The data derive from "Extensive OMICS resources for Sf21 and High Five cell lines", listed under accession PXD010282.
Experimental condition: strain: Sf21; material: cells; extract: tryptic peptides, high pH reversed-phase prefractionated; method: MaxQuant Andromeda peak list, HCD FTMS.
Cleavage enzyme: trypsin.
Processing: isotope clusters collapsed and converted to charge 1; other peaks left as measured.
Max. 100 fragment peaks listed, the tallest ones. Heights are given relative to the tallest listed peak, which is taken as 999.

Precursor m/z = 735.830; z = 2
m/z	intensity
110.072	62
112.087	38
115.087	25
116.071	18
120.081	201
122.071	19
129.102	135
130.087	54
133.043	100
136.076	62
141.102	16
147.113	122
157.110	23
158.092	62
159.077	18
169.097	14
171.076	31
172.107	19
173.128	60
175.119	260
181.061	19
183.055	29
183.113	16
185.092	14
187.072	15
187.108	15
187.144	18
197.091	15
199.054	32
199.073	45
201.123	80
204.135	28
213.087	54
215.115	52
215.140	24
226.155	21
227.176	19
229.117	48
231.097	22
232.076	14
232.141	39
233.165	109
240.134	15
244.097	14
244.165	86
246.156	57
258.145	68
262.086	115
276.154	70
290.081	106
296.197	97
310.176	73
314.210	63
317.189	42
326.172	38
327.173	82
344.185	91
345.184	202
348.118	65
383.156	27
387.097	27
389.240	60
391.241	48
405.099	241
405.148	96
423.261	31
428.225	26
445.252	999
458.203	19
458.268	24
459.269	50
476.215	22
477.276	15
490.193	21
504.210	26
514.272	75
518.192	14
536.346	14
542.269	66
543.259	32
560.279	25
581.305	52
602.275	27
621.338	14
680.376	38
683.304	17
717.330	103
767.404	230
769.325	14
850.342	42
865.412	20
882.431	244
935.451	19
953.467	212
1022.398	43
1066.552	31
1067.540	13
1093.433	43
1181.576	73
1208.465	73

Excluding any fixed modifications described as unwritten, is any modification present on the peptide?
Yes, namely carbamidomethylation on C1 and deamidation on N6.

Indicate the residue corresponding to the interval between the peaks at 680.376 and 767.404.
Between the peaks lies a gap of 87.028, matching serine (S), for which the residue mass is 87.032.

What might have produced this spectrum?
#1 C[Carbamidomethyl]EDLAN[Deamidated]SVGYSVR - high

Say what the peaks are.
* 175.119 = y1
* 581.305 = y5
* 680.376 = y6
* 767.404 = y7
* 882.431 = y8
* 953.467 = y9
* 1066.552 = y10
* 1181.576 = y11
* 290.081 = b2
* 518.192 = b4
* 157.110 = y1-H2O
* 158.092 = y1-NH3
* 865.412 = y8-NH3
* 935.451 = y9-H2O
* 387.097 = b3-H2O
* 133.043 = a1
* 262.086 = a2
* 490.193 = a4
* 112.087 = immonium R-NH3
* 136.076 = immonium Y

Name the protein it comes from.
RNA helicase (LOC118270231, A0A9R0DV37, Spodoptera frugiperda), residues 462 to 474; number of other genes with the same peptide: 2.